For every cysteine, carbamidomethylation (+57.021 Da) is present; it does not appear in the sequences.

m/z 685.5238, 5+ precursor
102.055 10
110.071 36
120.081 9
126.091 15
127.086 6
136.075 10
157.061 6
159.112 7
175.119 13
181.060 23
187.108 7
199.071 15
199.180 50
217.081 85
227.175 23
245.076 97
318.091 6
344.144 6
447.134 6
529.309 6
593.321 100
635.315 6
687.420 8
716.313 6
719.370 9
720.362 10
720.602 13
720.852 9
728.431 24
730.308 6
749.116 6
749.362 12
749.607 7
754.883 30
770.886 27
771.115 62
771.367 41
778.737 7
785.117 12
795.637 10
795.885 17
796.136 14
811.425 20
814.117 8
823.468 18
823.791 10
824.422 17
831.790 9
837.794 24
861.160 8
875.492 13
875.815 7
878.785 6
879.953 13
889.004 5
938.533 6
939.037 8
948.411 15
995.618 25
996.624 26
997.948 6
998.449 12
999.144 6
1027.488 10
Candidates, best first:
1) DEVSDDEYHELYK[+42.0106]HIAHDWRDPLETIR - high
Mods: acetylation on K13
Theoretical neutral mass: 3422.5804 Da
Precursor error: +0.7 ppm
Explained intensity: 47%
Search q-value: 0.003
Protein match: Chaperone protein HtpG (htpG, P58481)
Protein positions: 248-274
Protein's organism: Streptomyces coelicolor
Precursor neutral mass: 3422.583 Da
Explained peaks:
102.055 imm E
110.071 imm H
126.091 imm K(ac)-NH3
136.075 imm Y
159.112 VS-CO internal
175.119 y(1)
187.108 VS internal
217.081 a(2)
245.076 b(2)
318.091 SDD internal
344.144 b(3)
447.134 SDDE internal
593.321 y(9) 2+
719.370 y(11) 2+
728.431 y(6)
754.883 y(12) 2+
778.737 y(18) 3+
811.425 y(13) 2+
824.422 y(19) 3+
878.785 y(20) 3+
879.953 y(14) 2+
1027.488 y(24) 3+

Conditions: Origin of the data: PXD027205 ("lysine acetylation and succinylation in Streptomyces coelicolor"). The sample was prepared from Streptomyces coelicolor. Experimental condition: strain: M145; material: mycelium cells; medium: TSB with 50 mM glucose; time: log phase, 2 days. Proteins were digested with trypsin. Recorded with HCD fragmentation (instrument: Q Exactive HF-X).